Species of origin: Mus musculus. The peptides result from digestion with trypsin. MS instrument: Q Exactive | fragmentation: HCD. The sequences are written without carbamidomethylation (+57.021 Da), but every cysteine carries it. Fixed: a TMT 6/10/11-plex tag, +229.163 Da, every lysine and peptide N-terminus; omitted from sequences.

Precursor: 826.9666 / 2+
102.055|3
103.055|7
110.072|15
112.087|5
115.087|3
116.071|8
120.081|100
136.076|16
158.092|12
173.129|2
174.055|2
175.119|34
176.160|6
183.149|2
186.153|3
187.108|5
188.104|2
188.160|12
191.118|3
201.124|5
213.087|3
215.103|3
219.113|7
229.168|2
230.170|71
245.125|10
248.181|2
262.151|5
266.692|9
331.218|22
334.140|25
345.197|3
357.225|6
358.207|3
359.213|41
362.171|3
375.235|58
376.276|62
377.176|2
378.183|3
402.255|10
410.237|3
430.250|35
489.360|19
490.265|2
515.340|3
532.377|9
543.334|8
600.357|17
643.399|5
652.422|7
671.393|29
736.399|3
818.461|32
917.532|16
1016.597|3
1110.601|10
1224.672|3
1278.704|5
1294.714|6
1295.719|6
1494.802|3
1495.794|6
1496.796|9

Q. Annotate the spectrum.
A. 175.119 = y1 | 262.151 = y2 | 375.235 = y3 | 490.265 = y4 | 736.399 = y6 | 1110.601 = y10 | 1294.714 = y12 | 359.213 = b1 | 430.250 = b2 | 543.334 = b3 | 600.357 = b4 | 671.393 = b5 | 818.461 = b6 | 917.532 = b7 | 1016.597 = b8 | 1278.704 = b10 | 158.092 = y1-NH3 | 245.125 = y2-NH3 | 357.225 = y3-H2O | 358.207 = y3-NH3 | 331.218 = a1 | 402.255 = a2 | 515.340 = a3 | 643.399 = a5 | 173.129 = internal IS-CO | 191.118 = internal AF-CO | 201.124 = internal IS | 219.113 = internal AF | 362.171 = internal VFD | 102.055 = imm(E) | 112.087 = imm(R-NH3) | 120.081 = imm(F) | 230.170 = intact tag | 1295.719 = y12 isotope

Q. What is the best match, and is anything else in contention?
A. EALGAFVVFDISR, probability 99%